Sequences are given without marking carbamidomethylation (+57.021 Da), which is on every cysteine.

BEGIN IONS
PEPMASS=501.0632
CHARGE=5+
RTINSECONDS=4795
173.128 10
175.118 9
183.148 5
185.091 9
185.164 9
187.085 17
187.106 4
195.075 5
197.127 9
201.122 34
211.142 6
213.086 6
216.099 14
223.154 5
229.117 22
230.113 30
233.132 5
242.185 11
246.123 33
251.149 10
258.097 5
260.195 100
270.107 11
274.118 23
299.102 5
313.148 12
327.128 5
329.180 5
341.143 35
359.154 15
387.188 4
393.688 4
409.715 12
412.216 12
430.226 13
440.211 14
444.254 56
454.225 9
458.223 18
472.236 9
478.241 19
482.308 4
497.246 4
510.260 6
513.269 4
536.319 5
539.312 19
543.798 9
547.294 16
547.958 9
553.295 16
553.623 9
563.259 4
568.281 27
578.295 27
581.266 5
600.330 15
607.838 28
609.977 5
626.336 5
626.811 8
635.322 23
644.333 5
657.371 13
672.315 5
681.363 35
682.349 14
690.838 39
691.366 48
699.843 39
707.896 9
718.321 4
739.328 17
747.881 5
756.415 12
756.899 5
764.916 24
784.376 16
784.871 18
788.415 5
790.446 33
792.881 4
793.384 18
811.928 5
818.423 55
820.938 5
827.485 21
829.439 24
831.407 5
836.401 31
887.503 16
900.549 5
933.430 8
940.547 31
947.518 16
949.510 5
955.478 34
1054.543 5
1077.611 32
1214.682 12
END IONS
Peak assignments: 201.12 a2, 229.12 b2, 230.11 internal-TGA, 242.19 y2-H2O, 260.20 y2, 329.18 internal-GALS, 341.14 internal-PGAD, 359.15 internal-ETGA, 387.19 b4, 430.23 a5, 440.21 b5-H2O, 454.23 internal-PGADI, 458.22 b5, 539.31 y10^2, 553.30 y15^3, 600.33 y6, 607.84 y11^2, 644.33 y17^3, 657.37 y12^2, 707.90 y13^2, 764.92 y14^2, 829.44 y15^2, 940.55 y9, 1077.61 y10, 1214.68 y11
Putative peptide: VETGALSWENTVHHIARPGADIK
Chance of being right: 0.99
Chemical formula: C110H173N33O34
Calculated monoisotopic mass: 2500.2823 Da
Precursor error: -1.1 ppm
Intensity explained: 34%
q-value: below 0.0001
Order not shown by the fragments: V1-E2, T3-G4, S7-W8, I15-R17, P18-D21, I22-K23

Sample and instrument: The analysed material came from Mytilus edulis. Sample details: material: digestive gland mitochondria; extract: phosphoprotein enrichment; treatment: normoxic control. Peptides were generated by digestion with trypsin. Spectra from Q Exactive.